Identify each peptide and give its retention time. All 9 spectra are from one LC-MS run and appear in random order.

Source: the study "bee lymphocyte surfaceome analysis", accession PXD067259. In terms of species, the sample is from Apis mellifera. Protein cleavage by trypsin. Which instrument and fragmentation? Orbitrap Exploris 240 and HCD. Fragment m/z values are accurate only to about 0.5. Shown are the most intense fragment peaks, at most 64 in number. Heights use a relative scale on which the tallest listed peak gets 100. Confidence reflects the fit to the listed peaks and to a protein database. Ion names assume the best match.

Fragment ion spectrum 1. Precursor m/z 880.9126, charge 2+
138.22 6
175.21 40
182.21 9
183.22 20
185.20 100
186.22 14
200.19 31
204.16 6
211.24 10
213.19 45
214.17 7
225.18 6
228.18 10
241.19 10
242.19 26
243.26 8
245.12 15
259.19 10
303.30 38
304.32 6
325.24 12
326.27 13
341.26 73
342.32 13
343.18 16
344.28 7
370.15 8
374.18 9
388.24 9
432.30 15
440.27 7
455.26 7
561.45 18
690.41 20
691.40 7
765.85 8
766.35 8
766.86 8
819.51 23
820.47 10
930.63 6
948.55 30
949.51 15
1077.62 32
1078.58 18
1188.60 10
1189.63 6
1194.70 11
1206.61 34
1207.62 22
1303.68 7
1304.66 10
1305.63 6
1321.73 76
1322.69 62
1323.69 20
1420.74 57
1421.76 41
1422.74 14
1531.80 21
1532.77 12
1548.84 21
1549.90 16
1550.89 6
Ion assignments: {"175.21": "y1", "185.20": "a2", "213.19": "b2", "303.30": "y2", "341.26": "b3", "432.30": "y3", "440.27": "b4", "561.45": "y4", "690.41": "y5", "691.40": "y5 iso1", "819.51": "y6", "820.47": "y6 iso1", "930.63": "y7-H2O", "948.55": "y7", "949.51": "y7 iso1", "1077.62": "y8", "1078.58": "y8 iso1", "1188.60": "y9-H2O", "1206.61": "y9", "1207.62": "y9 iso1", "1303.68": "y10-H2O", "1304.66": "y10-NH3", "1305.63": "y10-NH3 iso1", "1321.73": "y10", "1322.69": "y10 iso1", "1420.74": "y11", "1421.76": "y11 iso1", "1531.80": "y12-NH3", "1532.77": "y12-NH3 iso1", "1548.84": "y12", "1549.90": "y12 iso1"}
Putative peptide: VIQVDEEEEEEEKR
ID confidence: confident
Recorded at 12.1 min

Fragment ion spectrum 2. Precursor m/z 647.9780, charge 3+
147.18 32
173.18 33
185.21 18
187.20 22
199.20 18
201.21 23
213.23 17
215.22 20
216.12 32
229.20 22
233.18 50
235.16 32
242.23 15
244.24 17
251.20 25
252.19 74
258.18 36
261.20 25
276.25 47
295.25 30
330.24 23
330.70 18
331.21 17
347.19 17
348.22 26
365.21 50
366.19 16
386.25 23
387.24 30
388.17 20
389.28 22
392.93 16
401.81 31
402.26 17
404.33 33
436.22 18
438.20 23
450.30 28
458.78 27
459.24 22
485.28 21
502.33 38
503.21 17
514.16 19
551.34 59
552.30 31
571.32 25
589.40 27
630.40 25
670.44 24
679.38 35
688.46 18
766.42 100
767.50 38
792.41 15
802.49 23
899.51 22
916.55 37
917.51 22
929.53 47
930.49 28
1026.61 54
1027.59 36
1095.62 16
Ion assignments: {"147.18": "y1", "235.16": "b2-NH3", "252.19": "b2", "276.25": "y2", "295.25": "b5 2+", "347.19": "b3-H2O", "348.22": "b3-NH3", "365.21": "b3", "366.19": "b3 iso1", "386.25": "y3-H2O", "401.81": "b7 2+", "404.33": "y3", "458.78": "b8 2+", "485.28": "b4-NH3", "502.33": "b4", "503.21": "b4 iso1", "551.34": "y4", "589.40": "b5", "670.44": "b6-H2O", "679.38": "y5", "688.46": "b6", "766.42": "y6", "767.50": "y6 iso1", "802.49": "b7", "899.51": "b8-NH3", "916.55": "b8", "917.51": "b8 iso1", "929.53": "y7", "930.49": "y7 iso1", "1026.61": "y8", "1027.59": "y8 iso1"}
Putative peptide: NHLHSVNNPYSQFQEK
ID confidence: confident
Recorded at 15.2 min

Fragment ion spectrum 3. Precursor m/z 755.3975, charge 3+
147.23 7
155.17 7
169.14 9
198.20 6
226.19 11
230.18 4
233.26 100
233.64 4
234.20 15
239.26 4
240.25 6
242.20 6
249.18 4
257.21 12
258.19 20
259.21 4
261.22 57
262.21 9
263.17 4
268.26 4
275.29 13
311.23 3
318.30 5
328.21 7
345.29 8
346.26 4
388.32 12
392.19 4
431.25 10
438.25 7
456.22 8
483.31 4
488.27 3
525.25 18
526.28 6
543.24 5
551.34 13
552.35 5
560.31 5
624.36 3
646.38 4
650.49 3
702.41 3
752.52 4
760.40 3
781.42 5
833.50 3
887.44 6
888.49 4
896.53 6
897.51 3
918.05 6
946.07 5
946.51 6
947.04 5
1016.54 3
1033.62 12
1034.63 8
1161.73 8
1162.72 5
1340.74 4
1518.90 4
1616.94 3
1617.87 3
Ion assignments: {"147.23": "y1", "233.26": "a2", "257.21": "y2-H2O", "258.19": "y2-NH3", "261.22": "b2", "275.29": "y2", "388.32": "y3", "431.25": "b4", "551.34": "y4", "650.49": "y5", "702.41": "y11 2+", "781.42": "y6", "896.53": "y7", "897.51": "y7 iso1", "946.07": "y16 2+", "1016.54": "y8-NH3", "1033.62": "y8", "1034.63": "y8 iso1", "1161.73": "y9", "1162.72": "y9 iso1", "1518.90": "y12"}
Putative peptide: IFLGPAFDEIKHDMVYLQK
ID confidence: confident
Recorded at 49.8 min

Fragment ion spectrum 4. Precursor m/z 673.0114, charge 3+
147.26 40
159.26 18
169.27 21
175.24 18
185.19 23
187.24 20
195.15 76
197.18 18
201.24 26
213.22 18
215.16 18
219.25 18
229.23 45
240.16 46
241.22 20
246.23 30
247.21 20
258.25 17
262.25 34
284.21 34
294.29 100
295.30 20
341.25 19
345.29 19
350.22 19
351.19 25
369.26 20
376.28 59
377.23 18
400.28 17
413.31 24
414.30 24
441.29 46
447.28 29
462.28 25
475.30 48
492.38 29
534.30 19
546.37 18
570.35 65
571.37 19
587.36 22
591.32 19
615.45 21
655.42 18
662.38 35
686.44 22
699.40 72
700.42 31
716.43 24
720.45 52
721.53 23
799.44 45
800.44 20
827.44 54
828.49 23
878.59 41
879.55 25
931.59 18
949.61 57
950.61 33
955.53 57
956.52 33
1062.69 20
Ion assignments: {"147.26": "y1", "195.15": "b2", "246.23": "y2", "294.29": "b3", "345.29": "y3", "350.22": "b6 2+", "413.31": "a4", "441.29": "b4", "475.30": "y9 2+", "492.38": "y4", "570.35": "b5 or b10 2+", "699.40": "b6", "700.42": "b6 iso1", "720.45": "y6", "721.53": "y6 iso1", "827.44": "b7", "828.49": "b7 iso1", "878.59": "y8", "879.55": "y8 iso1", "931.59": "y9-H2O", "949.61": "y9", "950.61": "y9 iso1", "955.53": "b8", "956.52": "b8 iso1", "1062.69": "y10"}
Putative peptide: GHVFEEQQIAGTPMFVVK
ID confidence: confident
Recorded at 39.3 min

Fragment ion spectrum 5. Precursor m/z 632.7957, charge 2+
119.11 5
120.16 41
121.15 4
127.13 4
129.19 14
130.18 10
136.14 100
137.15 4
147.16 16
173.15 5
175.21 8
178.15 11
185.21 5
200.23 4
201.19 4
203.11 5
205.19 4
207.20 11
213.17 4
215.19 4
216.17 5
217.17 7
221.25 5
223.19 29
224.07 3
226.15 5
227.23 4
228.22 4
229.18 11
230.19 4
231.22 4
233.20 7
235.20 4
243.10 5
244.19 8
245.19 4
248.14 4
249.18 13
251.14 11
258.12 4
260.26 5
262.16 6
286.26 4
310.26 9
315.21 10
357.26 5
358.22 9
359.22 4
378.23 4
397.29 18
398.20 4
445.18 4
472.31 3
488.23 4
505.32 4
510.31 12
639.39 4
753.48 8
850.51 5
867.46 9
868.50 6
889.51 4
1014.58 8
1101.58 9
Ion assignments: {"120.16": "immonium F", "129.19": "y1-H2O", "147.16": "y1", "223.19": "a2", "233.20": "b2-H2O", "251.14": "b2", "310.26": "y2", "397.29": "y3", "398.20": "b3", "510.31": "y4", "639.39": "y5", "753.48": "y6", "867.46": "y7", "1014.58": "y8", "1101.58": "y9"}
Putative peptide: YSFNNELSYK
ID confidence: confident
Recorded at 23.6 min

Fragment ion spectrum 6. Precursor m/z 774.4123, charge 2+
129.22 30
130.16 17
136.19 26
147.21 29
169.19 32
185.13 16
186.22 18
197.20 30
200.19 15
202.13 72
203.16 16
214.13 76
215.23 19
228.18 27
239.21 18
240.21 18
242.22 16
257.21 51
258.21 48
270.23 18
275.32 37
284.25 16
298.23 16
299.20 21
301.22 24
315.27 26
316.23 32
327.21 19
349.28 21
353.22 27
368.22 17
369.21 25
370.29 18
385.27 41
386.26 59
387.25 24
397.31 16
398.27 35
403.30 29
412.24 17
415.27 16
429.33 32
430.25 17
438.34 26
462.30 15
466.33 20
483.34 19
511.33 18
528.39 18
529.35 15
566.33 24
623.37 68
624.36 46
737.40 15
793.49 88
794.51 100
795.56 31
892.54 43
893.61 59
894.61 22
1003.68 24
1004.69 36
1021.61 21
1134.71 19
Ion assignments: {"129.22": "y1-H2O", "136.19": "immonium Y", "147.21": "y1", "186.22": "a2", "197.20": "b2-NH3", "214.13": "b2", "257.21": "y2-H2O", "275.32": "y2", "284.25": "b3-NH3", "301.22": "b3", "385.27": "y3-H2O", "386.26": "y3-NH3", "397.31": "b4-H2O or y7 2+", "398.27": "b4-NH3", "403.30": "y3", "415.27": "b4", "511.33": "b5-NH3", "528.39": "b5", "566.33": "y4", "623.37": "y5", "737.40": "b7-H2O", "793.49": "y7", "794.51": "b8-H2O", "795.56": "b8-H2O iso1", "892.54": "y8"}
Putative peptide: VNSNLQVGLGYQQK
ID confidence: confident
Recorded at 22.5 min

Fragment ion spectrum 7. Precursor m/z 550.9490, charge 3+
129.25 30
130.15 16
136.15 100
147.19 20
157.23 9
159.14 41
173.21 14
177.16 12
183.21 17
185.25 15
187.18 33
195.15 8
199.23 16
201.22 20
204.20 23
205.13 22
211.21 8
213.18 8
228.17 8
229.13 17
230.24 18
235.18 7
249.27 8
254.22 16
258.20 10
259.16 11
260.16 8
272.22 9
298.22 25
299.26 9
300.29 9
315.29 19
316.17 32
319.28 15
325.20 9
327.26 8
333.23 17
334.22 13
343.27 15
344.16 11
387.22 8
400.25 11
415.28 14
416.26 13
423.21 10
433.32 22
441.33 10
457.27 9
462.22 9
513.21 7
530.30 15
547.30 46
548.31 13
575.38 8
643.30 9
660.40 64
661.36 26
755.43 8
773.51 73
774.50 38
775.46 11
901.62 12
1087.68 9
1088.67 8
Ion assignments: {"129.25": "y1-H2O", "136.15": "immonium Y", "147.19": "y1", "173.21": "a2", "183.21": "b2-H2O", "187.18": "y2-NH3", "201.22": "b2", "204.20": "y2", "254.22": "b3-H2O", "272.22": "b3", "315.29": "a4", "319.28": "y3", "343.27": "b4", "387.22": "y7 2+", "415.28": "y4-H2O", "433.32": "y4", "530.30": "y5-NH3", "547.30": "y5", "548.31": "y5 iso1", "660.40": "y6", "661.36": "y6 iso1", "773.51": "y7", "774.50": "y7 iso1"}
Putative peptide: ISAAIDSGYILNNDGK
ID confidence: confident
Recorded at 30.5 min

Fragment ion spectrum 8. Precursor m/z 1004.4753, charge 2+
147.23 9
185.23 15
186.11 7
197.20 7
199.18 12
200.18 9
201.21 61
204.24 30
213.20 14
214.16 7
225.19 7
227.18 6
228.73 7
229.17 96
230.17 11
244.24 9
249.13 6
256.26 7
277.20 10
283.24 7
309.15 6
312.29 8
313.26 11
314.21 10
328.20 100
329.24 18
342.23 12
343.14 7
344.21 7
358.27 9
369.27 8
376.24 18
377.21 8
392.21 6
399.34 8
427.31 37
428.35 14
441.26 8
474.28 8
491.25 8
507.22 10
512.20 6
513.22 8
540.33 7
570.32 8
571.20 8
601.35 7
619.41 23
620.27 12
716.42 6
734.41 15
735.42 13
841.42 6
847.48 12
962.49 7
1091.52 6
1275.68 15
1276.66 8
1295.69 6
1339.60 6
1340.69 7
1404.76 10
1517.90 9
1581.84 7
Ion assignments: {"147.23": "y1", "201.21": "a2", "204.24": "y2", "229.17": "b2", "328.20": "b3", "358.27": "y4-H2O", "376.24": "y4", "399.34": "a4", "427.31": "b4", "428.35": "b4 iso1", "474.28": "y5-NH3", "491.25": "y5", "540.33": "b5", "601.35": "y6-H2O", "619.41": "y6", "620.27": "y6 iso1", "716.42": "y7-H2O", "734.41": "y7", "847.48": "y8", "962.49": "y9", "1091.52": "y10", "1339.60": "y12", "1340.69": "y12 iso1", "1517.90": "b13", "1581.84": "y14"}
Putative peptide: DIVVLETM(+15.99)EDIDKDGDGK
ID confidence: confident
Recorded at 29.1 min

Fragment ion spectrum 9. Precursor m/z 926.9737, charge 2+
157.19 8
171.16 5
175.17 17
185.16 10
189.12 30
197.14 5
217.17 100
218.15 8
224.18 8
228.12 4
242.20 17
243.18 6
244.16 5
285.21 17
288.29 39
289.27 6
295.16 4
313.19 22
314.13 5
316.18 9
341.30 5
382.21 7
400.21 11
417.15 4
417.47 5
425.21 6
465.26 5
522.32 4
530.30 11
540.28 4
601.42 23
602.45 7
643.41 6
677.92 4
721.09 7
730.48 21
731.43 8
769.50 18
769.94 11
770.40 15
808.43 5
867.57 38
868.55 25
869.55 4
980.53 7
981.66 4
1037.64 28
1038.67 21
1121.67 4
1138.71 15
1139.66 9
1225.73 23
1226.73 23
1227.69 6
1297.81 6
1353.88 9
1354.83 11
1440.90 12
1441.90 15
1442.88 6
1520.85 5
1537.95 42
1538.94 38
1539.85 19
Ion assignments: {"157.19": "y1-H2O", "175.17": "y1", "189.12": "a2", "217.17": "b2", "288.29": "y2", "316.18": "b3", "400.21": "y3-NH3", "417.47": "y3", "530.30": "y4", "540.28": "b6-NH3", "601.42": "y5", "602.45": "y5 iso1", "721.09": "y14 2+", "730.48": "y6", "731.43": "y6 iso1", "769.50": "y15 2+", "867.57": "y7", "868.55": "y7 iso1", "980.53": "y8", "981.66": "y8 iso1", "1037.64": "y9", "1038.67": "y9 iso1", "1121.67": "y10-NH3", "1138.71": "y10", "1139.66": "y10 iso1", "1225.73": "y11", "1353.88": "y13", "1440.90": "y14", "1520.85": "y15-NH3", "1537.95": "y15", "1538.94": "y15 iso1"}
Putative peptide: SEVPSGASTGIHEALELR
ID confidence: confident
Recorded at 31.4 min